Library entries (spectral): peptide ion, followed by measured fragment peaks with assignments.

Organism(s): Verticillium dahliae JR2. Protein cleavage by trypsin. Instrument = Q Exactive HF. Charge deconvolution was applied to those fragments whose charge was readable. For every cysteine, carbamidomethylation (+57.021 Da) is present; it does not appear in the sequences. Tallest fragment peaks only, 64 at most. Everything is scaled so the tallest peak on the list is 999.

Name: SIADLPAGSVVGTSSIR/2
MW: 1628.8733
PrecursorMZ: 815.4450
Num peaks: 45
141.10 13 internal PA-28
169.10 17 internal PA
173.13 175 a2
175.12 18 y1
201.12 184 b2
222.65 15
226.12 22 internal PAG
241.19 18
254.15 19 b3-18
269.19 35
272.16 40 b3
296.20 11
298.14 14
300.16 44 internal IAD
313.15 15 internal PAGS
316.15 14
340.22 13
341.18 20
355.07 16
369.18 117 b4-18
387.19 226 b4
394.21 16
411.23 15
412.22 20 internal PAGSV
454.27 25
455.25 23
462.27 13 y4
472.28 51 a5
482.26 39 b5-18
500.27 31 b5
563.32 11 y5
620.34 88 y6
719.41 81 y7
818.47 23 y8
905.50 32 y9
962.53 97 y10
1033.56 73 y11
1112.61 15 y12-18
1113.60 21 y12-17
1130.62 999 y12
1243.69 17
1243.70 32 y13
1358.74 32 y14
1429.77 15 y15
1430.75 13
Confidence in the match: 99%

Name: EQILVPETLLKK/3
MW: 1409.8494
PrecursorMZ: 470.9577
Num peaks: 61
102.06 35 a1
120.08 51
129.07 143
129.10 164 y1-18
130.09 53 y1-17
136.08 29
147.08 14
147.11 86 y1
170.06 16
175.12 42
183.15 12
185.17 142 internal LV-28
187.14 59 internal TL-28
195.08 30
197.13 30 internal VP
199.11 52 internal PE-28
199.18 115 internal IL-28
212.10 68
213.16 52 internal LV
215.14 35 internal TL
223.07 28
223.58 24
227.10 78 internal PE
227.18 211 internal IL
230.11 10 a2
240.10 212 b2-18
242.19 37 internal LK
258.11 89 b2
275.21 50 y2
288.20 15
308.16 29
310.14 13 internal PET-18
325.19 67
326.24 12 internal ILV
328.15 42 internal PET
353.18 149 b3-18
371.19 70 b3
388.29 47 y3
396.75 28
421.25 16
423.22 11
441.23 46 internal PETL
449.24 12
466.27 26 b4-18
484.28 13 b4
501.38 16 y4
526.32 38
536.31 14
548.36 23
554.32 56 internal PETLL
583.34 11 b5
602.42 138 y5
682.41 43 internal PETLLK
700.42 11
713.46 12 y6-18
731.47 99 y6
810.51 60 y7-18
828.34 11
828.52 999 y7
844.44 11
927.59 106 y8
Confidence in the match: 99%

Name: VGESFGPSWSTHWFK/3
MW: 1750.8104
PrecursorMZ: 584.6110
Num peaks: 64
127.09 107 internal GP-28
129.10 787 a2
130.07 177
130.09 101 y1-17
132.08 52
136.08 225
141.07 79
143.12 489
147.11 324 y1
155.08 207 internal GP
157.10 816 b2
159.08 156 internal GE-28
159.09 499 Imm-W
171.08 58 internal ST-18
171.11 95
173.13 59
175.12 106
185.09 210 internal PS
187.07 525 internal GE
187.11 241
189.09 60 internal ST
199.07 92 internal ES-18
200.14 60
201.12 173
207.11 502 internal SF-28
215.10 66
215.14 91
217.08 101 internal ES
224.10 57 internal GPS-18
224.69 75
226.12 60
235.11 110 internal SF
242.11 92 internal GPS
256.09 350 internal GES-18
274.10 350 internal GES
286.14 241 b3
292.13 77 internal SFG
294.18 496 y2
324.15 64 internal HW
326.15 186 internal STH
334.15 66 internal WF
346.14 62
375.17 81 internal WST
400.20 76
403.16 107
433.25 62
476.26 135
480.26 528 y3
512.22 68
616.80 284 y10^2+
617.31 484
690.33 77 y11^2+
718.37 244 y5
805.40 895 y6
827.38 53
866.49 53
939.42 61
991.48 589 y7
1029.45 59
1078.51 467 y8
1175.56 999 y9
1232.59 441 y10
1233.58 503
1466.70 141
Confidence in the match: 99%

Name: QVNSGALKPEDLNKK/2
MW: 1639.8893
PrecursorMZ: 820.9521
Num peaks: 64
129.10 235 y1-18
130.09 33 y1-17
136.08 30
147.11 65 y1
175.12 32
182.13 42
183.11 129
200.14 256 a2
210.12 55 b2-18
211.11 40 b2-17
226.12 63
228.13 111 b2
242.19 35 internal LK
243.15 47 internal NK
275.21 105 y2
324.17 48 b3-18
325.15 60 b3-17
326.18 73
330.14 49 internal NSGA
342.18 51 b3
389.25 71 y3
412.18 35 b4-17
443.23 36
451.19 122
469.21 139 b5-17
502.27 42
502.34 162
523.22 41
539.25 48 b6-18
540.24 235 b6-17
557.27 51 b6
569.26 33 internal PEDLN
583.31 33
617.36 68 y5
652.34 61 b7-18
653.33 91 b7-17
670.35 62 b7
697.35 121 internal PEDLNK
756.92 54 y14^2+
780.43 73 b8-18
802.39 37
802.95 37
803.44 108
811.95 274 p-18^2+
825.45 63 y7-18
826.44 71 y7-17
843.46 606 y7
971.55 196 y8
1003.56 32
1052.60 63
1084.64 147 y9
1091.53 33
1122.55 54 b11-17
1139.57 66 b11
1155.68 38 y10
1212.69 107 y11
1299.73 128 y12
1349.66 64 b13-17
1396.74 44 y13-17
1413.77 401 y13
1476.79 101 b14-18
1495.78 60
1606.85 146
1623.87 999
Confidence in the match: 99%

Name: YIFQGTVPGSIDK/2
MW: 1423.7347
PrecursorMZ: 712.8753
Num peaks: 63
101.07 28 Imm-Q
110.07 10
120.08 344 Imm-F
129.10 70 y1-18
130.09 19 y1-17
136.08 396 Imm-Y
147.11 41 y1
155.08 10 internal PG
165.10 152
175.12 12
183.15 10
186.09 12 internal QG
224.10 12 internal PGS-18
226.12 11
233.16 17 internal IF-28
240.13 23 internal GTV-18
242.08 21
242.11 39 internal PGS
243.11 12
248.14 11 internal FQ-28
249.16 722 a2
258.15 18 internal GTV
259.11 49
261.16 20 internal IF
262.14 85 y2
269.12 22
276.13 179 internal FQ
277.16 365 b2
323.17 20
327.20 39
333.16 39 internal FQG
337.19 30
354.14 11
355.20 32 internal GTVP
368.19 12
369.18 10
371.17 22
375.22 34 y3
379.20 24
416.19 39
424.22 41 b3
441.25 23
452.21 11
462.26 29 y4
470.22 166 internal PGSID
487.27 12
488.23 30
515.26 35
519.28 32 y5
598.32 73 y6-18
616.33 999 y6
715.40 105 y7
816.44 56 y8
855.45 45 y9-18
873.47 472 y9
956.53 33
966.49 12
983.51 46 y10-18
984.50 136 y10-17
1001.52 99 y10
1113.56 36
1130.58 20 y11-18
1148.59 200 y11
Confidence in the match: 99%